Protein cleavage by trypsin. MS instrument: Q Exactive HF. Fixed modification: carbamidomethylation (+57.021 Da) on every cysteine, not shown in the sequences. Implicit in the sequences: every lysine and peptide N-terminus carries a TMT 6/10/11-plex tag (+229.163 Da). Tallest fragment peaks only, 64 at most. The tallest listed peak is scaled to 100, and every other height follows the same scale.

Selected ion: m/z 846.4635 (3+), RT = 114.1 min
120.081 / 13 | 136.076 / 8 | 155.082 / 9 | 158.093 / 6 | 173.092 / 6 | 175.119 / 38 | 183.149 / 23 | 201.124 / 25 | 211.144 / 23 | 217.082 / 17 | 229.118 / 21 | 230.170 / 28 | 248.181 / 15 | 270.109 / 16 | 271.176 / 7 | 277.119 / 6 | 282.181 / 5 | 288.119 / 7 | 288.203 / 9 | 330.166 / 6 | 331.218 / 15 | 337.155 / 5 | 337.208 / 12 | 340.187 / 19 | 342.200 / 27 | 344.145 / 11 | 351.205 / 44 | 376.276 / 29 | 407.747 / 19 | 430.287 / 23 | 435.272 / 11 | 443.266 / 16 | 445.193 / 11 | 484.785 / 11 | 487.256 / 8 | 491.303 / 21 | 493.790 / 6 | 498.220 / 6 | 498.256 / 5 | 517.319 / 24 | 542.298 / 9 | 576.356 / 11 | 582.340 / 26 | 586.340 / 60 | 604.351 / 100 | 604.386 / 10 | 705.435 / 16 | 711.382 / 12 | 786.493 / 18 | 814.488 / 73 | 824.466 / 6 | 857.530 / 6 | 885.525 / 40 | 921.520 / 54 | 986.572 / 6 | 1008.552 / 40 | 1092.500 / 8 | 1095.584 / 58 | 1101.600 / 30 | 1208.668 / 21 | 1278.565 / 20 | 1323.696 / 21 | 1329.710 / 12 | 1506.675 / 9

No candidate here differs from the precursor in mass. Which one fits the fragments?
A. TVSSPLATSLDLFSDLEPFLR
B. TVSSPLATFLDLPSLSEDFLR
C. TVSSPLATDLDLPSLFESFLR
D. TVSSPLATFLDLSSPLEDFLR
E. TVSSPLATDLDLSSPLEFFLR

TVSSPLATDLDLSSPLEFFLR, candidate E.

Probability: 99%
Assigned peaks:
175.119,y1
288.203,y2
435.272,y3
582.340,y4
711.382,y5
824.466,y6
921.520,y7
1008.552,y8
1095.584,y9
1208.668,y10
1323.696,y11
331.218,b1
430.287,b2
517.319,b3
604.351,b4
814.488,b6
885.525,b7
986.572,b8
1101.600,b9
1329.710,b11
158.093,y1-17
271.176,y2-17
586.340,b4-18
576.356,a4
786.493,a6
857.530,a7
155.082,AT-18 internal
173.092,AT internal
183.149,PL-28 internal
201.124,LS internal
211.144,PL internal
217.082,TD internal
229.118,DL internal
270.109,ATD-18 internal
277.119,EF internal
282.181,PLA internal
288.119,ATD internal
330.166,TDL internal
340.187,PLE internal
342.200,LDL internal
344.145,DLD internal
445.193,TDLD internal
487.256,PLEF internal
498.256,PLATD internal
120.081,imm(F)
230.170,intact tag